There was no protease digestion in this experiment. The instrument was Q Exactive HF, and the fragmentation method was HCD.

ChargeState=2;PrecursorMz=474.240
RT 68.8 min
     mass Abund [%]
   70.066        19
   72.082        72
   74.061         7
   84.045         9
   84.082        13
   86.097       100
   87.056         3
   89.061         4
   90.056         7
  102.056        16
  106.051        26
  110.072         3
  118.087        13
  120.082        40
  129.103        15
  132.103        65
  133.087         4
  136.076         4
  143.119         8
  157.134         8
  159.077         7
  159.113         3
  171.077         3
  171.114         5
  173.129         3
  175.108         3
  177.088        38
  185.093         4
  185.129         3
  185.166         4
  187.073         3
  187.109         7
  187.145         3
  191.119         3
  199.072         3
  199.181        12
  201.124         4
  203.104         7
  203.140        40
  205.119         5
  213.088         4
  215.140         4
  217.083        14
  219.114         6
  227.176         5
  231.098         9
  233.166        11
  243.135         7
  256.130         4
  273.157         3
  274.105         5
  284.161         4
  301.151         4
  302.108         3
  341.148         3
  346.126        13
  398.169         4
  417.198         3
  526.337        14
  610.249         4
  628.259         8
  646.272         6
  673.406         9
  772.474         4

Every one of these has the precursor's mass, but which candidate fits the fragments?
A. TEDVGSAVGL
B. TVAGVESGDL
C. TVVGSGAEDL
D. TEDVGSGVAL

D

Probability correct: 99%
Peak identities: immonium V at 72.082; a1 at 74.061; immonium E-H2O at 84.045; immonium L/I at 86.097; immonium E at 102.056; y1 at 132.103; int. VA-CO at 143.119; int. VA at 171.114; y2-H2O at 185.129; a2 at 203.104; y2 at 203.140; b2-H2O at 213.088; b2 at 231.098; int. VGSG at 301.151; b3 at 346.126; b7-H2O at 628.259; b7 at 646.272